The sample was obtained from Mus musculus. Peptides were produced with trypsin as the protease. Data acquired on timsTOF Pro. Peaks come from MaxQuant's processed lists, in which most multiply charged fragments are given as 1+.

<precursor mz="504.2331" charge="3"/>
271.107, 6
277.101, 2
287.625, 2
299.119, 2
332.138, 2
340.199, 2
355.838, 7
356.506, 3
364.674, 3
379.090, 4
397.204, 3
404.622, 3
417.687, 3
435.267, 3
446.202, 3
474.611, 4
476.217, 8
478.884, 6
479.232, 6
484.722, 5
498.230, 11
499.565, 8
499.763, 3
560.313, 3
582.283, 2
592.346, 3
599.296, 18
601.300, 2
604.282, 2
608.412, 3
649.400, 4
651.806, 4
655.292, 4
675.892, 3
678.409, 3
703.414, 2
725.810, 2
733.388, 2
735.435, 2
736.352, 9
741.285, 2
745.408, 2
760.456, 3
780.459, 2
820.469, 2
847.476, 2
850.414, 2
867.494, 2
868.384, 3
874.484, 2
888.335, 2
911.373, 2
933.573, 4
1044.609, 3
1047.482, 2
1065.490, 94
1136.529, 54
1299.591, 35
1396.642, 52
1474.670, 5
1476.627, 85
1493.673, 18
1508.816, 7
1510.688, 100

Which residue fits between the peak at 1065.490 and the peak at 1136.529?
A difference of 71.039 is observed; it matches alanine (A), residue mass 71.037.

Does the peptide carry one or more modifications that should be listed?
No, there is none to report.

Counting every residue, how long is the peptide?
Peptide length = 12 residues.

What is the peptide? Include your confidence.
NPYAPTMHFNYR
Estimated probability: 99%

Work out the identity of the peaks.
446.202  b4
484.722  y7++
498.230  prec-H2O+++
599.296  y4
736.352  y5
1047.482  y8-H2O
1065.490  y8
1136.529  y9
1299.591  y10
1396.642  y11
1510.688  prec

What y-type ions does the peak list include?
y4, y5, y7, y8, y9, y10 and y11.

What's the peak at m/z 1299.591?
m/z 1299.591 is due to y10, that is, the last 10 residues (YAPTMHFNYR), charge 1+.